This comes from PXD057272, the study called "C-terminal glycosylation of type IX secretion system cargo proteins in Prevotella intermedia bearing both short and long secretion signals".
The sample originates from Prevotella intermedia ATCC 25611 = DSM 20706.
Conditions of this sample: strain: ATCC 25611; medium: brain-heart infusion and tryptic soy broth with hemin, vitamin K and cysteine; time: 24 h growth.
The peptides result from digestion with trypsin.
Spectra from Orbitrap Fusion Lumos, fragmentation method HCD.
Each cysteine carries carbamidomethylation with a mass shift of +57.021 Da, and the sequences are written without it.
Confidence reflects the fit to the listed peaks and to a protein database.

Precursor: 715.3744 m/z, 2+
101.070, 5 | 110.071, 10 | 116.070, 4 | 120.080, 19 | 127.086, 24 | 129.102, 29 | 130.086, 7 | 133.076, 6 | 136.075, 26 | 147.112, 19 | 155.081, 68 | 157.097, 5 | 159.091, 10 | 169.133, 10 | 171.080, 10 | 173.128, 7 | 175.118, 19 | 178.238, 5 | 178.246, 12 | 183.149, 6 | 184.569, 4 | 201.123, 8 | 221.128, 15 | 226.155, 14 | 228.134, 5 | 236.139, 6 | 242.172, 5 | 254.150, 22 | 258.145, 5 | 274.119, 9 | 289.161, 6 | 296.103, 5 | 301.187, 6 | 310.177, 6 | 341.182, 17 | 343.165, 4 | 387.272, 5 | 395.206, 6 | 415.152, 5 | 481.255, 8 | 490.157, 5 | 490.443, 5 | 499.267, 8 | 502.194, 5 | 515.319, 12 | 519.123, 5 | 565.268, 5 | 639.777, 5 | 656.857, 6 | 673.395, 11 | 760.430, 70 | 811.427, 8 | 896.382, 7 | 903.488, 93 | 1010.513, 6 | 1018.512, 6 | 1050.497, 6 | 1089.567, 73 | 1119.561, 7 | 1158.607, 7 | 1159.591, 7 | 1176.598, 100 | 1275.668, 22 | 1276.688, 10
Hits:
1. GPVSWE[+14.0157]SNTALVR, 0.90
Molecular formula: C63H100N18O20
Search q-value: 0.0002
Peak assignments:
y10+: 1176.598
y8+: 903.488
y9+: 1089.567
y7+: 760.430
b2+: 155.081
a2+: 127.086
y11+: 1275.668
b3+: 254.150
y1+: 175.118
b4+: 341.182
a3+: 226.155
y6+: 673.395
immonium W: 159.091
internal-SW: 274.119
b3-H2O+: 236.139
y3+: 387.272